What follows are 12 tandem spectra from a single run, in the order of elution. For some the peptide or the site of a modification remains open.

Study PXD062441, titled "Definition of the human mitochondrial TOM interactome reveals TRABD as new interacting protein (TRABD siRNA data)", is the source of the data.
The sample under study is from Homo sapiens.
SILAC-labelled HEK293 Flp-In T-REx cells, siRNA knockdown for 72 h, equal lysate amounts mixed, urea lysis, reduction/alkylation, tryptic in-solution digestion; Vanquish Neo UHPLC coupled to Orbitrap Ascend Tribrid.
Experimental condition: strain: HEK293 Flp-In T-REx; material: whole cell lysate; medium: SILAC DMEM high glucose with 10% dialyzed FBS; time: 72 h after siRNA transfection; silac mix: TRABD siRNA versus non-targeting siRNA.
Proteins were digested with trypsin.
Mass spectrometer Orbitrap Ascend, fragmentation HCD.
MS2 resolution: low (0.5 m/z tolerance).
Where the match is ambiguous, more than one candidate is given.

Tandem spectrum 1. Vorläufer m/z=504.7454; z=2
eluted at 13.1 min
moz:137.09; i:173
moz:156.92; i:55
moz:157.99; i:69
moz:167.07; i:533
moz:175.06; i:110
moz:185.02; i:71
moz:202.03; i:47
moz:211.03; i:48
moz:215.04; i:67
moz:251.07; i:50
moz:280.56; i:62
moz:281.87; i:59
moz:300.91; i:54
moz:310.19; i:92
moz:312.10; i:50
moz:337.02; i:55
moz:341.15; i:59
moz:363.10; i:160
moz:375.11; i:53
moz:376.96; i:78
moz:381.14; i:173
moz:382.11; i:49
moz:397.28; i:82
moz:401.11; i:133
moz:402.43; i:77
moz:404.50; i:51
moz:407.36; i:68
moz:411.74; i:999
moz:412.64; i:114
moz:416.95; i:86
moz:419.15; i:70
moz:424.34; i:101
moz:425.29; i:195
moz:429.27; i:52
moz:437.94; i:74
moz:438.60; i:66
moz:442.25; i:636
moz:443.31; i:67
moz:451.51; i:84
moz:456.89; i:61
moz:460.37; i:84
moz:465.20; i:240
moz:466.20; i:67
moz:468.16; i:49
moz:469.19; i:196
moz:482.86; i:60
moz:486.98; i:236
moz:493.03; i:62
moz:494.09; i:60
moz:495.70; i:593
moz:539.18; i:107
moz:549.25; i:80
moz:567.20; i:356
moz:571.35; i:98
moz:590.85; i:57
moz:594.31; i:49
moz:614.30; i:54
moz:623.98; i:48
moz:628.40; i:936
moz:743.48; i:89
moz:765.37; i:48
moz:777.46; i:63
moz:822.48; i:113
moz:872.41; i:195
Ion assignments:
y1 +R	175.06
y4 +PIG	442.25
y5 +E	571.35
y6 +G	628.40
y7 +H[Carbamidomethyl]	822.48
y7++	411.74
y8++ +D	469.19
b3 +ADH[Carbamidomethyl]	381.14
b5 +GE	567.20
b7 +PI	777.46
y1-NH3	157.99
y2-NH3	215.04
y4-NH3	425.29
y8-H2O++	460.37
b3-H2O	363.10
b5-H2O	549.25
a5	539.18
precursor-H2O++	495.70
b3 isotope	382.11
y4 isotope	443.31
Proposed peptide: ADH[Carbamidomethyl]GEPIGR
Probability: 0.75
Neutral mass: 1007.476 Da

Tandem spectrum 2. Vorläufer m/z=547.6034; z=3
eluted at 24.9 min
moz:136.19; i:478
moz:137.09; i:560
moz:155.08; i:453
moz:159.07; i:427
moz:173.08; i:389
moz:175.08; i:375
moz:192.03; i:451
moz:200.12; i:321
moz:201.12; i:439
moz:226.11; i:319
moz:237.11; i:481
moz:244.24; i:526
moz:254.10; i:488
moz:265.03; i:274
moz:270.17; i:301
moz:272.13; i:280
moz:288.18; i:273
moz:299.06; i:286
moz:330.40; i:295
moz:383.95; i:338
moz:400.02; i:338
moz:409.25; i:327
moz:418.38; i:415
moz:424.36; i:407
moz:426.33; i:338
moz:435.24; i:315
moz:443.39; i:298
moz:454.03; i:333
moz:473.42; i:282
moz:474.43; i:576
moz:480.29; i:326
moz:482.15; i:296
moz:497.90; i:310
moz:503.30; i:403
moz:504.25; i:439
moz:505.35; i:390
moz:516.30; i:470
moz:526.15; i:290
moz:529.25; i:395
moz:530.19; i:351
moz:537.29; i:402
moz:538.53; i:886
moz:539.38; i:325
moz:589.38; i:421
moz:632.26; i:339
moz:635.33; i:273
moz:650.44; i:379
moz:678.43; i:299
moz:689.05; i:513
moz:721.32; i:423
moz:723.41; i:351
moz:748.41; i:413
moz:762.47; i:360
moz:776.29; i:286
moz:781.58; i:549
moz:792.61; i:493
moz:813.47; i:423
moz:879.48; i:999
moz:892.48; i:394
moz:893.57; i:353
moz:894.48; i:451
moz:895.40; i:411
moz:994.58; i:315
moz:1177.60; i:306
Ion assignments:
y1 +K[Label:13C(6)15N(2)]	155.08
y2 +V	254.10
y7	892.48
y8++ +A	482.15
y10 +VD	1177.60
y10++	589.38
y12++ +AQ	689.05
b2 +YT	265.03
b6	678.43
b9++ +AEE	504.25
y1-H2O	137.09
y8-H2O++	473.42
a2	237.11
Y immonium	136.19
Proposed peptide: YTAQVDAEEK[Label:13C(6)15N(2)]EDVK[Label:13C(6)15N(2)]
Probability: 0.99
PTMs: a heavy SILAC label on K10 and a heavy SILAC label on K14
Neutral mass: 1639.788 Da

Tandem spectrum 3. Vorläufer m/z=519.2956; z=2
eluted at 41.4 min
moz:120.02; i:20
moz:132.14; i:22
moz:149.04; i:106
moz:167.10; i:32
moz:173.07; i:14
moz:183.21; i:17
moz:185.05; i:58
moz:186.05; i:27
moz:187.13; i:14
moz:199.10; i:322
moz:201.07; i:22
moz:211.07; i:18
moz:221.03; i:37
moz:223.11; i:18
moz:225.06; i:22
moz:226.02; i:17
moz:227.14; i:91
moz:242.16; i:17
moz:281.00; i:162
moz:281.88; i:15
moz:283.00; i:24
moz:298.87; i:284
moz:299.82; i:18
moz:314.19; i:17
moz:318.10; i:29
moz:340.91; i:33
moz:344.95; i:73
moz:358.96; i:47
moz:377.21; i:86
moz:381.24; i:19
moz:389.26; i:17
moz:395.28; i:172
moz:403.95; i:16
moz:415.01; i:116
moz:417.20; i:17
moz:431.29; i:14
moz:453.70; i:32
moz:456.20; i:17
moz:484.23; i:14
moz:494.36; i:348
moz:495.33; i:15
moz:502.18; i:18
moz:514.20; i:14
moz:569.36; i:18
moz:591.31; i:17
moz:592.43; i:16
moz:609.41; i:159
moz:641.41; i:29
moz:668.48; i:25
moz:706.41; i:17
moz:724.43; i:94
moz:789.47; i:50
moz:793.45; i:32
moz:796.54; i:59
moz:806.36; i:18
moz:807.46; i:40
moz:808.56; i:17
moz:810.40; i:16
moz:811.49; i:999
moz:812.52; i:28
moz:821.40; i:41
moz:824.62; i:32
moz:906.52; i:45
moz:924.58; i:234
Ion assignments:
y1 +R[Label:13C(6)15N(4)]	185.05
y3 +PI	395.28
y4 +V	494.36
y5 +D	609.41
y6 +D	724.43
y7 +S	811.49
y8 +L	924.58
b2 +IL	227.14
y1-H2O	167.10
y3-H2O	377.21
y7-H2O	793.45
y8-H2O	906.52
a2	199.10
y4 isotope	495.33
y7 isotope	812.52
Proposed peptide: ILSDDVPIR[Label:13C(6)15N(4)]
Probability: 0.99
PTMs: a heavy SILAC label on R9
Neutral mass: 1036.577 Da

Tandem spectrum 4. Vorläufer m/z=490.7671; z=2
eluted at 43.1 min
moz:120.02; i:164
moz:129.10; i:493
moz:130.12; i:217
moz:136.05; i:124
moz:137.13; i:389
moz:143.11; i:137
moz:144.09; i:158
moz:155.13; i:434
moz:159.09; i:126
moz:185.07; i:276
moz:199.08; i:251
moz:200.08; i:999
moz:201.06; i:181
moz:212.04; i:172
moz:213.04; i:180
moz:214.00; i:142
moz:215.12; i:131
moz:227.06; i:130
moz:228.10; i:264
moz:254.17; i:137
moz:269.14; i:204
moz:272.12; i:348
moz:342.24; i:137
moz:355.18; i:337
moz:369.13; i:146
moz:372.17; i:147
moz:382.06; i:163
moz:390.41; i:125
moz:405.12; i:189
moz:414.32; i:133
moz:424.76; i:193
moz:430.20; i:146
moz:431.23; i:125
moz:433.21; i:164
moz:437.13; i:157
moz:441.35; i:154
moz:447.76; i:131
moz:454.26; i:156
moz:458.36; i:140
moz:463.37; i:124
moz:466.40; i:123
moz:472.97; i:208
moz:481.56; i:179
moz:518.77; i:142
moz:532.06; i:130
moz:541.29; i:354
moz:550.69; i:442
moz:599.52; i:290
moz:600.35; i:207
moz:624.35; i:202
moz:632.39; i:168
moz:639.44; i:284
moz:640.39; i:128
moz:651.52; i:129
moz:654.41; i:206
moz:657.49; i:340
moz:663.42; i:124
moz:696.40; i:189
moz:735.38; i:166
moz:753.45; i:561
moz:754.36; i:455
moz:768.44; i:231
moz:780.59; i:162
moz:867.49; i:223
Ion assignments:
y1 +K[Label:13C(6)15N(2)]	155.13
y2 +V	254.17
y3 +T	355.18
y4 +W	541.29
y5 +L	654.41
y6 +N	768.44
y7++ +P	433.21
b2 +DP	213.04
y1-H2O	137.13
a2	185.07
W immonium	159.09
Proposed peptide: DPNLWTVK[Label:13C(6)15N(2)]
Probability: 0.90
PTMs: a heavy SILAC label on K8
Neutral mass: 979.520 Da

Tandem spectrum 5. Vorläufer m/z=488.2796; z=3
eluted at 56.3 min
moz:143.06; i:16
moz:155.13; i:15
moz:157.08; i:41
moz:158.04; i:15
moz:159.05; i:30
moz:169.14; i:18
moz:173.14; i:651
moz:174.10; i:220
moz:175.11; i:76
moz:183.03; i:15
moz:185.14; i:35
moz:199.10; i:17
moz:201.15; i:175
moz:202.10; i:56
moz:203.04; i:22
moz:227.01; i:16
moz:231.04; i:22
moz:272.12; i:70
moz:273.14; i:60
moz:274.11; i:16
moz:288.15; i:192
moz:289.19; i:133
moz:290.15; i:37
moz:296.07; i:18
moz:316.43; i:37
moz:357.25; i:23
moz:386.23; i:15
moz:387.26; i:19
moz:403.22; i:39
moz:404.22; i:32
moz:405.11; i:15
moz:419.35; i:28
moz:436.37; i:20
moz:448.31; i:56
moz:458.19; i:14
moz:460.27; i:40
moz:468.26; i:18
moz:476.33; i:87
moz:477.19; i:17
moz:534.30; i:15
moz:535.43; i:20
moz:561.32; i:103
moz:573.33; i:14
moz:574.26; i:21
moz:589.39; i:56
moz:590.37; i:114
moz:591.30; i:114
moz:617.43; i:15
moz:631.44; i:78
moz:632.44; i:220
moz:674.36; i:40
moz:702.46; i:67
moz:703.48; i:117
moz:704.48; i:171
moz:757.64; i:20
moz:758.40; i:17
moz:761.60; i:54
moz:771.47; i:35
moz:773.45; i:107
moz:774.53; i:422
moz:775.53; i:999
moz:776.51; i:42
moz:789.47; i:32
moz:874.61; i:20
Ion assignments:
y1 +R[Label:13C(6)15N(4)]	185.14
y3 +FA	403.22
y4 +G	460.27
y5 +T	561.32
y6 +I	674.36
b4	476.33
b6 +PE	702.46
b7 +S	789.47
b7-H2O	771.47
b4 isotope	477.19
Proposed peptide: R[Label:13C(6)15N(4)]LPVPESITGFAR[Label:13C(6)15N(4)]
Probability: 0.75
Neutral mass: 1461.817 Da

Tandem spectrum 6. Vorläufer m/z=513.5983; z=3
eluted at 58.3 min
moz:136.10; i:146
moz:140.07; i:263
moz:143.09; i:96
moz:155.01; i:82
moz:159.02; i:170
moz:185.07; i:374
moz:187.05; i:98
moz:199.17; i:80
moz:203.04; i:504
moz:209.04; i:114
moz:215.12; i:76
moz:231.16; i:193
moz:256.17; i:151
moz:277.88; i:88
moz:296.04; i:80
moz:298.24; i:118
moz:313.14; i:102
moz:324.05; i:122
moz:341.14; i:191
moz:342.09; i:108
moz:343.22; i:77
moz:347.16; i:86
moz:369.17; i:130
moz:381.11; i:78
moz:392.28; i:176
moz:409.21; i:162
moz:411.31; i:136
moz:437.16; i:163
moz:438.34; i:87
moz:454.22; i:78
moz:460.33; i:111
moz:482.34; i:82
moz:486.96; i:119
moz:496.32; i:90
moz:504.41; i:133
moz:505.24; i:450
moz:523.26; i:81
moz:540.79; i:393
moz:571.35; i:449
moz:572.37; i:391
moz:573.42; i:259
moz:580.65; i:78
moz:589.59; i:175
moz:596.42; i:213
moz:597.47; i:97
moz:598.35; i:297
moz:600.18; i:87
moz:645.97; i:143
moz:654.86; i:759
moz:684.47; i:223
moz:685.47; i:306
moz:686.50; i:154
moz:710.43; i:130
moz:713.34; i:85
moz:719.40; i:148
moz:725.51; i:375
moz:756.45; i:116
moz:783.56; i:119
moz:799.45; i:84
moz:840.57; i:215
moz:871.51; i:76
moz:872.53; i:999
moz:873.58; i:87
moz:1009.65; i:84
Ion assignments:
y1 +R[Label:13C(6)15N(4)]	185.07
y2 +A	256.17
y3 +L	369.17
y4 +L	482.34
y5 +N	596.42
y6 +E	725.51
y7 +F	872.53
y8 +H	1009.65
y8++	505.24
y9++ +A	540.79
y10++ +D	598.35
y11++ +L	654.86
y12++ +E	719.40
b2 +TE	231.16
a2	203.04
y11+++ or y7++	437.16
y5 isotope	597.47
y7 isotope	873.58
Proposed peptide: TELDAHFENLLAR[Label:13C(6)15N(4)]
Probability: 0.99
PTMs: a heavy SILAC label on R13
Neutral mass: 1537.773 Da

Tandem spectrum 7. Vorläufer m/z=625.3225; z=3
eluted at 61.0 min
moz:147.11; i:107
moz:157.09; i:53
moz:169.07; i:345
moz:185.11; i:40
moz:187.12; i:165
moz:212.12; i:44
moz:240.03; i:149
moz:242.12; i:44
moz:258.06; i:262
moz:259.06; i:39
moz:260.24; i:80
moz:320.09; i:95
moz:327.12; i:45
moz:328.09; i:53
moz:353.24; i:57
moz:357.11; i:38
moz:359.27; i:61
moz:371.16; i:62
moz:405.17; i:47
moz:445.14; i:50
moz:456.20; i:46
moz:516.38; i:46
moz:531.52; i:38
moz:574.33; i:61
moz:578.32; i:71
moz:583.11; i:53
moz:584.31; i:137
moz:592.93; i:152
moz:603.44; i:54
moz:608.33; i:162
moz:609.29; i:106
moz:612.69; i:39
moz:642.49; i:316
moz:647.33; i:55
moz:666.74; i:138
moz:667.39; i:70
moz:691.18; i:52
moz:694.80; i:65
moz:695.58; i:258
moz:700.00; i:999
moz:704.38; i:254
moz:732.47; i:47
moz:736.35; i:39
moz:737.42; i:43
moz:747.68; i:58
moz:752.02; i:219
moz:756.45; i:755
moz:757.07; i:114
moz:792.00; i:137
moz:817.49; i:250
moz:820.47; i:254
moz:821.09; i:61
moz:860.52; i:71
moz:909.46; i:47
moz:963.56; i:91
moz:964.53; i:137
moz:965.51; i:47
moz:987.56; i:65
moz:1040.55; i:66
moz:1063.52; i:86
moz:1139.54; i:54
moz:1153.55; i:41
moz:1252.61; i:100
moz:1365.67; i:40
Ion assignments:
y6++	353.24
y8 +VC[Carbamidomethyl]	964.53
y9 +V	1063.52
y12++ +RVA	695.58
y13++ +L	752.02
b2 +PS	185.11
b6++	320.09
b7 +V	737.42
b11++	584.31
b15++	792.00
y11-H2O++	608.33
y8 isotope	965.51
Proposed peptide: PSSPLRVAVVC[Carbamidomethyl]SSNQNR at M+3
Probability: 0.60
Neutral mass: 1872.946 Da (M+3 peak)

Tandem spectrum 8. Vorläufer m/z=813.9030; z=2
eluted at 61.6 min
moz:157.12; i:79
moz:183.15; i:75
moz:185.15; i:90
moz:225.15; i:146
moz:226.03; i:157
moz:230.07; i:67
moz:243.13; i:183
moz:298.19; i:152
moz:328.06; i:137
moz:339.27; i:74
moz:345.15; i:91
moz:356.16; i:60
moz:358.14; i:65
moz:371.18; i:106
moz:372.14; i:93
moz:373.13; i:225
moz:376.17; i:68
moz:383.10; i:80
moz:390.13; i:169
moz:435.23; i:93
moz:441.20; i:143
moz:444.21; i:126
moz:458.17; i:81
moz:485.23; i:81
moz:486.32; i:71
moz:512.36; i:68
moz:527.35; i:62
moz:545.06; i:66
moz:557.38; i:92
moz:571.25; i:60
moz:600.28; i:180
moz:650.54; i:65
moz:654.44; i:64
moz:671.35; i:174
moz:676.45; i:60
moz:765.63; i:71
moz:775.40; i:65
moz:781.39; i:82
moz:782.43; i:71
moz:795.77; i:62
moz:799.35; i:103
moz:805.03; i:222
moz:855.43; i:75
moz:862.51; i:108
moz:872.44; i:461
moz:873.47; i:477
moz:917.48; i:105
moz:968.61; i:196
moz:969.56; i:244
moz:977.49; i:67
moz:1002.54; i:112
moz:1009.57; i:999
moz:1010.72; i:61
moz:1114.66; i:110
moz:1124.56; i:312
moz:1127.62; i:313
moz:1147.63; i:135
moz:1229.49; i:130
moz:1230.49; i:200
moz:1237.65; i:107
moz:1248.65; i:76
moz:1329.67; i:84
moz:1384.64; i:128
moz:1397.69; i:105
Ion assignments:
y3 +C[Carbamidomethyl]EK[Label:13C(6)15N(2)]	444.21
y4 +L	557.38
y5 +N	671.35
y6 +Q	799.35
y8 +PL	1009.57
y9 +D	1124.56
y10 +I	1237.65
y11 +F	1384.64
b2 +QN	243.13
b3 +F	390.13
y5-NH3	654.44
y6-H2O	781.39
b2-H2O	225.15
b2-NH3	226.03
b3-NH3	373.13
b4-H2O	485.23
b5-H2O	600.28
precursor-H2O++	805.03
y8 isotope	1010.72
Proposed peptide: QNFIDPLQNLC[Carbamidomethyl]EK[Label:13C(6)15N(2)]
Probability: 0.99
PTMs: carbamidomethylation on C11 and a heavy SILAC label on K13
Neutral mass: 1625.791 Da

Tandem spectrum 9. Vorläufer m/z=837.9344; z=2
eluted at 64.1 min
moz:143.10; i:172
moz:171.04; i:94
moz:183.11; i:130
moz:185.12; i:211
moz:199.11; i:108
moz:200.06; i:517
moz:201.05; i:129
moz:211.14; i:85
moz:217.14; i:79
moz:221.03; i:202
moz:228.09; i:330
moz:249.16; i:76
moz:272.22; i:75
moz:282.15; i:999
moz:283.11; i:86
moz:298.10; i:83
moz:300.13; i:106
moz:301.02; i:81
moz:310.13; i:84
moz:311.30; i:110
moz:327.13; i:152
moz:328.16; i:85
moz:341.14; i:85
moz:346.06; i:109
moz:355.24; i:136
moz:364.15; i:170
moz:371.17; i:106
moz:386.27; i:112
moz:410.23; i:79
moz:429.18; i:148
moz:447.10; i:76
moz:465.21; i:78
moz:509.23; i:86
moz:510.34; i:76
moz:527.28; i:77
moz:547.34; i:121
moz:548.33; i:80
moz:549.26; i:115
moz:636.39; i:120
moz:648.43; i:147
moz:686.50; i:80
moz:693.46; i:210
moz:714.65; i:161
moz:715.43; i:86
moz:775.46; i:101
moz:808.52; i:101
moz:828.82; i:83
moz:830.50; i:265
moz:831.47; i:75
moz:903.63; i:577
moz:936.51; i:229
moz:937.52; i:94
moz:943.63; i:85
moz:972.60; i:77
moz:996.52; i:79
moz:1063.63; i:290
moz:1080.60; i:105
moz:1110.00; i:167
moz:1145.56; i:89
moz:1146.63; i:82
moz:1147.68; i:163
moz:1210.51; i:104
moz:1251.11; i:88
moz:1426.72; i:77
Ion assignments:
y3 +VTK[Label:13C(6)15N(2)]	355.24
y6 +PAL	636.39
y7 +G	693.46
y9 +PL	903.63
y10 +C[Carbamidomethyl]	1063.63
y13 +DTF	1426.72
b2 +TF	249.16
b3 +D	364.15
b4 +T	465.21
b3-H2O	346.06
b4-H2O	447.10
a2	221.03
precursor-H2O++	828.82
Proposed peptide: TFDTFC[Carbamidomethyl]PLGPALVTK[Label:13C(6)15N(2)]
Probability: 0.99
PTMs: carbamidomethylation on C6 and a heavy SILAC label on K15
Neutral mass: 1673.854 Da

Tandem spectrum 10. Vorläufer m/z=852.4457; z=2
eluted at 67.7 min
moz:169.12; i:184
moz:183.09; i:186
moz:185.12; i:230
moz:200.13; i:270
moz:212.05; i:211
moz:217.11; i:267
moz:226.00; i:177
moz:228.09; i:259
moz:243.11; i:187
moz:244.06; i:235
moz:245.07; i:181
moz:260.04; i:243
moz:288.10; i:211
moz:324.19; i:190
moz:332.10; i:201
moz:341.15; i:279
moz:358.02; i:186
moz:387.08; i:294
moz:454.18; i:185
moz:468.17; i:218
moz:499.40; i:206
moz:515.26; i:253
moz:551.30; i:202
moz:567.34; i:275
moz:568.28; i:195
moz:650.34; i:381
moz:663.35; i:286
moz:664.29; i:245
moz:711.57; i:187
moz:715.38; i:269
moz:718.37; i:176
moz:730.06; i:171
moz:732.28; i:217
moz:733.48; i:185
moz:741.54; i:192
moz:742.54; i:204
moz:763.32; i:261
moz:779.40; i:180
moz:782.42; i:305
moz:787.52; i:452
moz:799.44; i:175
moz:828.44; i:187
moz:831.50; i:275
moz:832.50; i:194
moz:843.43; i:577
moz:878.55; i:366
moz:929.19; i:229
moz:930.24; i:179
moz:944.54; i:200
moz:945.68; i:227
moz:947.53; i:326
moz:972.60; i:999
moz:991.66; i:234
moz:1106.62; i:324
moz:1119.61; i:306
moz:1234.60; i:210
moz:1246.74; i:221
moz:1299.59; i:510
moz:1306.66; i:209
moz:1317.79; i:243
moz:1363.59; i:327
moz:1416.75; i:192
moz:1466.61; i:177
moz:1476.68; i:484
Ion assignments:
y1 +R[Label:13C(6)15N(4)]	185.12
y2 +F	332.10
y8	972.60
y9 +F	1119.61
y10 +D	1234.60
y11 +E	1363.59
y12 +L	1476.68
b2 +QV	228.09
b3 +L	341.15
b6 +EDF	732.28
b3-NH3	324.19
b6-NH3	715.38
a2	200.13
precursor-H2O++	843.43
Proposed peptide: QVLEDFPTISLEFR[Label:13C(6)15N(4)]
Probability: 0.99
PTMs: a heavy SILAC label on R14
Neutral mass: 1702.877 Da

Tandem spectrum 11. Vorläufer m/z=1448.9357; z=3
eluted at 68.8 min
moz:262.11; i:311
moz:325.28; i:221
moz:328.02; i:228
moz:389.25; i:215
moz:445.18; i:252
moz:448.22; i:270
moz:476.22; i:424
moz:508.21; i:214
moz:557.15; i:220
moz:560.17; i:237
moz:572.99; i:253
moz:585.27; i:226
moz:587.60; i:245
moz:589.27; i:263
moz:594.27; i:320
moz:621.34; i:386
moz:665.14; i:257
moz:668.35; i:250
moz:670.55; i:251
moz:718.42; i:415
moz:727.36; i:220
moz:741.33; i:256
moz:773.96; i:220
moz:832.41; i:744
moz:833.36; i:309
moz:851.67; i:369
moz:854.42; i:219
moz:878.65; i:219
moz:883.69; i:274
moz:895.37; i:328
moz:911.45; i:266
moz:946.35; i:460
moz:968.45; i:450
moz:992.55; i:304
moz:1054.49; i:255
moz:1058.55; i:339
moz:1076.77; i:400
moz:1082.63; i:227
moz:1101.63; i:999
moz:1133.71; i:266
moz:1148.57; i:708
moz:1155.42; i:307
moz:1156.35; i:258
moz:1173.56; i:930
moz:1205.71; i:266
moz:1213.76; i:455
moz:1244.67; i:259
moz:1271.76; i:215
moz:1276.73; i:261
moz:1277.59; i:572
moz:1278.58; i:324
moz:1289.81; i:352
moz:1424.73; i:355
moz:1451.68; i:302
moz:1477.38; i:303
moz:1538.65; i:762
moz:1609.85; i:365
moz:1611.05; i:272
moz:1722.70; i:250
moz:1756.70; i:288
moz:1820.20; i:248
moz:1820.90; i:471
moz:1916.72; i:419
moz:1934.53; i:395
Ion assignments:
y3 +YAK[Label:13C(6)15N(2)]	389.25
y4 +S	476.22
y5 +L	589.27
y6 +E	718.42
y8 +EV	946.35
y10 +SD	1148.57
y11 +E	1277.59
y12 +F	1424.73
y13 +N	1538.65
y14 +A	1609.85
y15 +F	1756.70
y16 +C[Carbamidomethyl]	1916.72
b2 +TC[Carbamidomethyl]	262.11
b5 +NC[Carbamidomethyl]E	665.14
b7 +TE	895.37
b7++	448.22
a4	508.21
b17++ or y27+++	1058.55
b9-H2O or b19-H2O++	1155.42
y11 isotope	1278.58
Proposed peptide: TC[Carbamidomethyl]NC[Carbamidomethyl]ETEDYGEK[Label:13C(6)15N(2)]FDENDVITC[Carbamidomethyl]FANFESDEVELSYAK[Label:13C(6)15N(2)]
Probability: 0.90
PTMs: carbamidomethylation on C2, carbamidomethylation on C4, a heavy SILAC label on K12, carbamidomethylation on C21 and a heavy SILAC label on K36
Neutral mass: 4343.785 Da

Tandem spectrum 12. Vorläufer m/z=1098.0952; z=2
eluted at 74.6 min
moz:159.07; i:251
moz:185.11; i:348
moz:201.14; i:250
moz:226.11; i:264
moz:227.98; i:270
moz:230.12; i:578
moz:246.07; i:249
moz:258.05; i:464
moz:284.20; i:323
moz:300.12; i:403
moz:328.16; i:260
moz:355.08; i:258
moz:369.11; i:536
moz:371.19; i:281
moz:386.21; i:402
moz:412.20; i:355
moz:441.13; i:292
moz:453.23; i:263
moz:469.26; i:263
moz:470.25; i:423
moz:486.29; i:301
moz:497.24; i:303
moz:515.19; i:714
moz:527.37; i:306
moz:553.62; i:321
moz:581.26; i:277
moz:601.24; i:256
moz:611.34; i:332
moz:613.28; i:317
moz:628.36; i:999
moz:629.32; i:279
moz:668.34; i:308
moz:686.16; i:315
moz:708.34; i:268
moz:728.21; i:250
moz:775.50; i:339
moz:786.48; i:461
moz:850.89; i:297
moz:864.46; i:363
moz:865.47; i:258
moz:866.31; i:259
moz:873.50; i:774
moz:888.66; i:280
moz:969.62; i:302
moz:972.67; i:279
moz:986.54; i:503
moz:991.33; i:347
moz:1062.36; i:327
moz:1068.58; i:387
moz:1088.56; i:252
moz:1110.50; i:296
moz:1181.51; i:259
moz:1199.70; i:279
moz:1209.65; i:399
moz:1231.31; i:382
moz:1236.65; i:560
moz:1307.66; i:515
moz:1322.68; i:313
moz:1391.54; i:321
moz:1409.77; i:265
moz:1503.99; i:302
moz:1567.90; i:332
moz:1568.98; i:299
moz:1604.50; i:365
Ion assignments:
y2 +VK	246.07
y7	786.48
y8 +S	873.50
y9 +L	986.54
y11 +HI	1236.65
y12 +A	1307.66
y14 +FL	1567.90
y17++ +QEL	969.62
b2 +[Carbamidomethyl]-SL	258.05
b3 +Q	386.21
b4 +E	515.19
b5 +L	628.36
b6 +F	775.50
b7 +L	888.66
b10 +AHI	1209.65
b11 +L	1322.68
b12 +S	1409.77
b3-NH3	369.11
b4-H2O	497.24
b5-NH3	611.34
a2	230.12
W immonium	159.07
b5 isotope	629.32
y14 isotope	1568.98
Proposed peptide: [Carbamidomethyl]-SLQELFLAHILSPWGAEVK
Probability: 0.70
Neutral mass: 2194.176 Da